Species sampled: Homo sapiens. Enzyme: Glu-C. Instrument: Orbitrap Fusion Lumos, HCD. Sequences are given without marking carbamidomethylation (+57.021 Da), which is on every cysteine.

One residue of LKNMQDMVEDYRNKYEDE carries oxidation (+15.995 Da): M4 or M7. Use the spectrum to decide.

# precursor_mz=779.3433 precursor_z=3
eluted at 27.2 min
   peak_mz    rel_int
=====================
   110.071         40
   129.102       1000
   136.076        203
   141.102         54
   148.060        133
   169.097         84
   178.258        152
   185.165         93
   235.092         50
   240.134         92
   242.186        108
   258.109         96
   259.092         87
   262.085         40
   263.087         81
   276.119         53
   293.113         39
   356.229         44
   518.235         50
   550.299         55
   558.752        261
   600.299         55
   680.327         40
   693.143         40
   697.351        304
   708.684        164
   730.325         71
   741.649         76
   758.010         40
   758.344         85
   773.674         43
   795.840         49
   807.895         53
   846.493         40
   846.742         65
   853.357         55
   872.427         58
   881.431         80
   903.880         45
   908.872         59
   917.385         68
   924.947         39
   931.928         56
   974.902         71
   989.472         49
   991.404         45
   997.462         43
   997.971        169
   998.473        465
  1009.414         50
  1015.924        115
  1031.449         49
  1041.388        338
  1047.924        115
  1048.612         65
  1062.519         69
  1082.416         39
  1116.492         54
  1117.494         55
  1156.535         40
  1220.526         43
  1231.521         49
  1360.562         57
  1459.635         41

With the modification at M4, the peptide reads LKNM(+15.99)QDMVEDYRNKYEDE. y12(2+) at 795.840, y13(2+) at 853.357 and y14(2+) at 917.385 will fit M4 but will not fit M7.

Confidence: 99%
Ion assignments:
136.076  immonium Y
148.060  y1
242.186  b2
263.087  y2
356.229  b3
518.235  internal KNM(+15.99)Q
558.752  y8(2+)
730.325  y11(2+)
741.649  y17(3+)
758.010  p-64(3+)
758.344  p-64(3+) isotope
773.674  p-17(3+)
795.840  y12(2+)
853.357  y13(2+)
908.872  y14-17(2+)
917.385  y14(2+)
1015.924  y16-64(2+)
1047.924  y16(2+)
1116.492  y8
1117.494  y8 isotope
1156.535  b10-64
1220.526  b10
1231.521  y9
1360.562  y10
1459.635  y11